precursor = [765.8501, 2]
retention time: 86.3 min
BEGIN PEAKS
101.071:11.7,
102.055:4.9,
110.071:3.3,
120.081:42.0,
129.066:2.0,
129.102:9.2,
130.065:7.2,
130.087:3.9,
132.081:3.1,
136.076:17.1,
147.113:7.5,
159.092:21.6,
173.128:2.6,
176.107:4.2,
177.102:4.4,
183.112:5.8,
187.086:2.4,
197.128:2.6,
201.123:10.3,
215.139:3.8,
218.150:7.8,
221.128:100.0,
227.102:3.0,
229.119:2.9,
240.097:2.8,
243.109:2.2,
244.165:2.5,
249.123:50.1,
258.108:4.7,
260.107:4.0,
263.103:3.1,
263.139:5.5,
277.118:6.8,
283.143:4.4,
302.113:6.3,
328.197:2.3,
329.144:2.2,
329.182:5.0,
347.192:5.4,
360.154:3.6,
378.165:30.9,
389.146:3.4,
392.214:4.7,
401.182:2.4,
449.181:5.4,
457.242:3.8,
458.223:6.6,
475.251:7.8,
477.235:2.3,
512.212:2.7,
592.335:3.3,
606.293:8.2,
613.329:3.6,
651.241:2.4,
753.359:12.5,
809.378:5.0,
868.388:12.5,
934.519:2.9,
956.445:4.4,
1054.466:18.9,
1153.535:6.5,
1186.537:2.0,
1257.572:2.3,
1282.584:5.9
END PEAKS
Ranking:
1. TFEVWDFMQEAK: confident
Modified residues: none | Elemental formula: C71H99N15O21S | Calculated mass: 1529.6861 Da | Precursor mass error: -0.3 ppm | Bond coverage: 10 of 11 | Measured neutral mass: 1529.686 Da | Cleavage: one end was not made by the enzyme | Order not shown by the fragments: T1-F2
Explained peaks: imm(Q) (101.071); imm(E) (102.055); imm(F) (120.081); y1-H2O (129.102); y1-NH3 (130.087); y1 (147.113); imm(W) (159.092); y2-NH3 (201.123); y2 (218.150); a2 (221.128); internal EV (229.119); internal QE-H2O (240.097); b2 (249.123); internal QE (258.108); internal MQ (260.107); internal DF (263.103); internal FE (277.118); internal WD (302.113); internal QEA (329.144); y3-H2O (329.182); y3 (347.192); b3-H2O (360.154); b3 (378.165); internal MQE (389.146); internal VWD (401.182); internal WDF (449.181); y4-H2O (457.242); y4-NH3 (458.223); y4 (475.251); b4 (477.235); y5 (606.293); y6 (753.359); y7 (868.388); y8 (1054.466); y9 (1153.535); y10 (1282.584)

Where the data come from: The biological source of the sample is Drosophila melanogaster. The sample was digested using trypsin. Measured on Q Exactive (HCD).